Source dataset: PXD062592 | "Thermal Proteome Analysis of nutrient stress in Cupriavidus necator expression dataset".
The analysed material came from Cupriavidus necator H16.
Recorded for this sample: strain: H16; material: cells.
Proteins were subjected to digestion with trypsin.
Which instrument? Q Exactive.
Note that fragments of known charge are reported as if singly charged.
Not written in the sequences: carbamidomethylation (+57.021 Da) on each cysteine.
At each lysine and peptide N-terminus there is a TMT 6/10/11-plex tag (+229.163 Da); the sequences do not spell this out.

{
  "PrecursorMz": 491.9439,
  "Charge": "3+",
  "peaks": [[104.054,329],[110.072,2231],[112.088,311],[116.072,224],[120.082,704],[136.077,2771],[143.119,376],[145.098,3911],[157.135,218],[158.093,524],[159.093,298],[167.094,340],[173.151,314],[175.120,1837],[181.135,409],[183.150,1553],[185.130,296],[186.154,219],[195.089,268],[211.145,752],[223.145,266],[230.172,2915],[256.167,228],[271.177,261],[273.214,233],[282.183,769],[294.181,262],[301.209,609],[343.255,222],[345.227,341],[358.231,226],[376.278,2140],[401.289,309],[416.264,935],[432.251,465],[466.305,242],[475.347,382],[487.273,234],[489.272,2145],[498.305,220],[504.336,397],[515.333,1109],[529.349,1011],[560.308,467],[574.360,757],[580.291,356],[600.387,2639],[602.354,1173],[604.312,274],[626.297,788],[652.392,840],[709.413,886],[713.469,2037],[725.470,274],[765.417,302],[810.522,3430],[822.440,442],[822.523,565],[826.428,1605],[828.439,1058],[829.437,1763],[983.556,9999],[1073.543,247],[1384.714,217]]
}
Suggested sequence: AMGLYGHNLLR, probability 0.99
Molecular formula: C63[13C]4H109N18[15N]O16S
Precursor error: -1.8 ppm
Explained intensity: 33%
Cleavages seen: 9 of 10
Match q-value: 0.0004
Protein: peptidoglycan glycosyltransferase (H16_B2507, Q0JY85)
Protein's organism: Cupriavidus necator
Annotation: 104.05 (immonium M), 110.07 (immonium H), 112.09 (immonium R-NH3), 136.08 (immonium Y), 158.09 (y1-NH3), 175.12 (y1), 230.17 (tag ion), 271.18 (y2-NH3), 273.21 (a1), 301.21 (b1), 401.29 (y3), 432.25 (b2), 489.27 (b3), 498.31 (y4-NH3), 515.33 (y4), 574.36 (a4), 602.35 (b4), 652.39 (y5), 709.41 (y6), 765.42 (b5), 822.44 (b6), 1073.54 (b8)